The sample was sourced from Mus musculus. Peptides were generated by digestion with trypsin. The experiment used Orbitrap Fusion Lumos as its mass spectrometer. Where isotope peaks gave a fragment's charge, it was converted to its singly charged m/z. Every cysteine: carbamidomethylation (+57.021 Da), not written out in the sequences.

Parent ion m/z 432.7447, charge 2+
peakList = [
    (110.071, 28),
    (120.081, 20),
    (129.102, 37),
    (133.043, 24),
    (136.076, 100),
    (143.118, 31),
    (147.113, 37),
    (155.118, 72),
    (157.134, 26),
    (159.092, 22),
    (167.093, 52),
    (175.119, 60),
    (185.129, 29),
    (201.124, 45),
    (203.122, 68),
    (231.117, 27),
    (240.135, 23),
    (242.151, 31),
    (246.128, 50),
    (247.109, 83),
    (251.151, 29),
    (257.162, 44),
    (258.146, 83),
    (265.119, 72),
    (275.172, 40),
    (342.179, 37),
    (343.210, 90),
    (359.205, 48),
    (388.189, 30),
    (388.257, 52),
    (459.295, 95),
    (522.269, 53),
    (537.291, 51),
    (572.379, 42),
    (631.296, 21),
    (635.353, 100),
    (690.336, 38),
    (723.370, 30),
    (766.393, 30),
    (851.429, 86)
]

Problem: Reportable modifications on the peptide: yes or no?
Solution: No reportable modification.

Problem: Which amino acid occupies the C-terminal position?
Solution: K, that is, lysine.

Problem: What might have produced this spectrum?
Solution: EYLALQK
Estimated confidence: 99%

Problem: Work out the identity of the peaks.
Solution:
- y1-H2O, 129.102
- imm. Y, 136.076
- y1, 147.113
- y2-H2O, 257.162
- y2-NH3, 258.146
- a2, 265.119
- y2, 275.172
- b3-H2O, 388.189
- y3, 388.257
- y4, 459.295
- y5, 572.379